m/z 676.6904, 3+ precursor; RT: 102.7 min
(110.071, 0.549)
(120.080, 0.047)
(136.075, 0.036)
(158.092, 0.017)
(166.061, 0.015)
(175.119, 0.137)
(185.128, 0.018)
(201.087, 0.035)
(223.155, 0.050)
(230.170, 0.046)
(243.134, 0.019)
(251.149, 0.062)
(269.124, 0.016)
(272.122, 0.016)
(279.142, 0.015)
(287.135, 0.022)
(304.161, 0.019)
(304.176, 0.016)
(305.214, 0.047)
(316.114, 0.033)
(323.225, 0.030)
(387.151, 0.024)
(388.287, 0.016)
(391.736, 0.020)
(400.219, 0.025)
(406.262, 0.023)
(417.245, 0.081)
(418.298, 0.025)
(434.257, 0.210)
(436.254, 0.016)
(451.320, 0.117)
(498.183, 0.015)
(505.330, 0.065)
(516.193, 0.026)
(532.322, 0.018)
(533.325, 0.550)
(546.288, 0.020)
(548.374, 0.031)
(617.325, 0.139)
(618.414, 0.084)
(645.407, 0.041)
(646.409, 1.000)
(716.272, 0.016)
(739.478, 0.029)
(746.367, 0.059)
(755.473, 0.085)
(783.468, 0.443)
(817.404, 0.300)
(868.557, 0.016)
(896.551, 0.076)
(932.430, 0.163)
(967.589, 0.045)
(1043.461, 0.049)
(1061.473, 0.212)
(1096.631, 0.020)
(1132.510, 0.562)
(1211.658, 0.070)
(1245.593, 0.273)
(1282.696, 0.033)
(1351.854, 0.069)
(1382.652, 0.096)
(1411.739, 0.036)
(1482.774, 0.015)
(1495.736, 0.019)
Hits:
1. [+304.2071]-EVIHLAEDAEAELER - 99%
Modifications: a TMTpro tag on the N-terminus; Intensity explained: 90%; Neutral mass: 2027.049 Da
Interpreted peaks:
110.071	imm(H)
158.092	y1-NH3
175.119	y1
185.128	LA internal
201.087	AE internal
223.155	IH-CO internal
243.134	EL internal
251.149	IH internal
272.122	AEA internal
287.135	y2-NH3
304.161	y2
305.214	intact tag
316.114	AED internal
387.151	AEDA internal
400.219	y3-NH3
406.262	a1
417.245	y3
434.257	b1
505.330	a2
533.325	b2
546.288	y4
617.325	y5
618.414	a3
646.409	b3
746.367	y6
755.473	a4
783.468	b4
817.404	y7
868.557	a5
896.551	b5
932.430	y8
967.589	b6
1043.461	y9-H2O
1061.473	y9
1096.631	b7
1132.510	y10
1211.658	b8
1245.593	y11
1282.696	b9
1382.652	y12
1411.739	b10
1482.774	b11
1495.736	y13

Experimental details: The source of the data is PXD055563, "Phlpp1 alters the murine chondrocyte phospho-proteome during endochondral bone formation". Derived from Mus musculus. Peptides were produced with trypsin as the protease. Source instrument: Orbitrap Fusion Lumos.